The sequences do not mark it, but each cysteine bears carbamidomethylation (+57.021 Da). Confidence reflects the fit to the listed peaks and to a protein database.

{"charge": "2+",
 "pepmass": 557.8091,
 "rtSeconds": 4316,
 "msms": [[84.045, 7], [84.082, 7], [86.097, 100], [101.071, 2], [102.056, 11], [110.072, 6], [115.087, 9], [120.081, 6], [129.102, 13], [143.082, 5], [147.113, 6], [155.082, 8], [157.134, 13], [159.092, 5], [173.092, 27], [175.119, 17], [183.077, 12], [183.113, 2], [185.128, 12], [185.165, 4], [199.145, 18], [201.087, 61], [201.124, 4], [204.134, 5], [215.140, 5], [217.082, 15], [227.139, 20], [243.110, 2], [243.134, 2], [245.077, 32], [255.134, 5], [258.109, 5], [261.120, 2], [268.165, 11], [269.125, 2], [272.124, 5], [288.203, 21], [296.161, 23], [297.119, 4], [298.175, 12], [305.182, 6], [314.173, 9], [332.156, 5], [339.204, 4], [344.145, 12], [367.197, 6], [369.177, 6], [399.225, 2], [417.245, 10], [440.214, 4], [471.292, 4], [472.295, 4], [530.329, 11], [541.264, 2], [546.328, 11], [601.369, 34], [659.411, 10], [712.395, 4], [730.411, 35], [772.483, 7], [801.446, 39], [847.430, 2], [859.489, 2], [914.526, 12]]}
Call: EALAEALELR (0.99)
Mods: none
Elemental formula: C48H83N13O17
Calculated monoisotopic mass: 1113.6030 Da
Mass error: +0.6 ppm
Intensity explained: 62%
Cleavages seen: 8 of 9
Protein match: Protein EcsC (Pden_3624, A1B847)
Location: 262-271
Fragment ions: 84.045 imm. E-H2O | 86.097 imm. L/I | 102.056 a1 | 157.134 internal AL-CO | 173.092 a2 | 175.119 y1 | 183.077 b2-H2O | 185.128 internal AL | 201.087 b2 | 215.140 internal LE-CO | 243.134 internal LE | 272.124 internal AEA | 288.203 y2 | 296.161 b3-H2O | 314.173 b3 | 367.197 b4-H2O | 417.245 y3 | 530.329 y4 | 601.369 y5 | 712.395 y6-H2O | 730.411 y6 | 801.446 y7 | 914.526 y8

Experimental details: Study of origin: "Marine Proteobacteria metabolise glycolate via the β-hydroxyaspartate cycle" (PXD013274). Sample origin: Paracoccus denitrificans PD1222. Proteolysis: trypsin. Spectrometer: Q Exactive.